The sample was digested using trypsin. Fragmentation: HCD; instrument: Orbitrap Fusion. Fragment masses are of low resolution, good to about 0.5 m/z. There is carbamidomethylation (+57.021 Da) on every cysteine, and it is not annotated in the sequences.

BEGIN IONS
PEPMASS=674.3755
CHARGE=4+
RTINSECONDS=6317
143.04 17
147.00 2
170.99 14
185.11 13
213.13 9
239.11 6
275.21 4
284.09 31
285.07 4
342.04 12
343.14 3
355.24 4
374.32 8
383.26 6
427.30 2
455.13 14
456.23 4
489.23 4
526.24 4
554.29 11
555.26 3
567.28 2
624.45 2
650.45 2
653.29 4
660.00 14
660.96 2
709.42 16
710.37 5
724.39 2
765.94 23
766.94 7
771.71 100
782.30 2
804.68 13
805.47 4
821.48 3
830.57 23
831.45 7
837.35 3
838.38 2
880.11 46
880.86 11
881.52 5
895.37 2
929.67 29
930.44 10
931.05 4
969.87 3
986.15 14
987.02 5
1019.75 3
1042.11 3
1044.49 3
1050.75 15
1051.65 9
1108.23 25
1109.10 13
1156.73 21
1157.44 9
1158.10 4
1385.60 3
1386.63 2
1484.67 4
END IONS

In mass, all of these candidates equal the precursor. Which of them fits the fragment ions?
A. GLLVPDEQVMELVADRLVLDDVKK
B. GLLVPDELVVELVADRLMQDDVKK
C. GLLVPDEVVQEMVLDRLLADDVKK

The answer is GLLVPDELVVELVADRLMQDDVKK, option B. Compare the matched b and y ions: 16 for A, 24 for B and 16 for C.

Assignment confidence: 99%
Interpreted peaks:
y20+++: 771.71
y15++ or y23+++: 880.11
b3: 284.09
y16++: 929.67
y19++: 1108.23
y14++: 830.57
y13++: 765.94
y20++: 1156.73
a2: 143.04
y12++: 709.42
y18++: 1050.75
b2: 170.99
y11++: 660.00
y17++: 986.15
y21+++: 804.68
y14+++: 554.29
y3: 374.32
b4: 383.26
y2: 275.21
a4: 355.24
y4: 489.23
b8: 837.35
y14-H2O++: 821.48
y10++: 624.45
y1: 147.00
b8 13C: 838.38
b7: 724.39